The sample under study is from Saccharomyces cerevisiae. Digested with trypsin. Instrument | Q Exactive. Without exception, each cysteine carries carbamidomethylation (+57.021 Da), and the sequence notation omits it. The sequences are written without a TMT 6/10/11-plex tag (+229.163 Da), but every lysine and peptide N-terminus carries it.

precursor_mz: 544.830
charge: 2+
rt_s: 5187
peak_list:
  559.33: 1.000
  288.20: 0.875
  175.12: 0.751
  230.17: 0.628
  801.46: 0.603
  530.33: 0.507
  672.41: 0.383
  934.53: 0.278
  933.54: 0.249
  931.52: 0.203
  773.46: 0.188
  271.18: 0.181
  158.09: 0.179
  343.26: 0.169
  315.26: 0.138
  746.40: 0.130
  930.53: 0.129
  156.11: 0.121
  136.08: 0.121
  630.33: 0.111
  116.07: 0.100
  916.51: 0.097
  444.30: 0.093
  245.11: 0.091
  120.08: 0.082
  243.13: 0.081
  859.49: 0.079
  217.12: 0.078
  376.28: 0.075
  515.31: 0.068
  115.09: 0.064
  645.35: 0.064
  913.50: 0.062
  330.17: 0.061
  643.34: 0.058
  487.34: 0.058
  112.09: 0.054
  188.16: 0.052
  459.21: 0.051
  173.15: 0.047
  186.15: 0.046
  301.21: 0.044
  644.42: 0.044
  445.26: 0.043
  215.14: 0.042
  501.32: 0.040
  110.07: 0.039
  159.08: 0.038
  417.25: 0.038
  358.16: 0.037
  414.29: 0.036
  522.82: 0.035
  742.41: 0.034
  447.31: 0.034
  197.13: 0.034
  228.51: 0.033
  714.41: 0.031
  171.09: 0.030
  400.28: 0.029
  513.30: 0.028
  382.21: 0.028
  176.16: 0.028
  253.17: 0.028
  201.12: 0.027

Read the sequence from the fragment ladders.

The uncharged mass of the precursor at m/z 544.830 (2+) is 1087.645 Da.

The y ladder begins at 19.018 (water plus a proton) and is read from the C-terminus:
y1 175.12: +156.10 = R
y2 288.20: +113.08 = L/I
y3 417.25: +129.05 = E
y4 530.33: +113.08 = L/I
y6 746.40: +216.07 = possibly D + T, or E + S (order not shown)
Last y ion to whole peptide (MH+): 342.25 = L/I with the terminal +229.16

b ions read from the N-terminal end; the starting point is a proton (1.007):
b1 343.26: +342.25 = L/I with the terminal +229.16
b2 444.30: +101.04 = T
b3 559.33: +115.03 = D
b4 672.41: +113.08 = L/I
b5 801.46: +129.05 = E
Spacing between the final b ion and MH+ minus water: 269.18 = possibly L/I + R (order not shown)

The matching sequence is LTDLEIR, which has a calculated mass of 1087.644 Da. The masses do not tell L from I, so that choice is not read from the ladders.

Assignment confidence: confident
Fragment matches: immonium R-NH3 at 112.09 | y1-NH3 at 158.09 | y1 at 175.12 | int LE-CO at 215.14 | whole tag at 230.17 | int LE at 243.13 | y2-NH3 at 271.18 | y2 at 288.20 | a1 at 315.26 | int TDL at 330.17 | b1 at 343.26 | int DLE at 358.16 | y3 at 417.25 | b2 at 444.30 | int TDLE at 459.21 | y4-NH3 at 513.30 | y4 at 530.33 | b3 at 559.33 | a4 at 644.42 | b4 at 672.41 | y6 at 746.40 | a5 at 773.46 | b5 at 801.46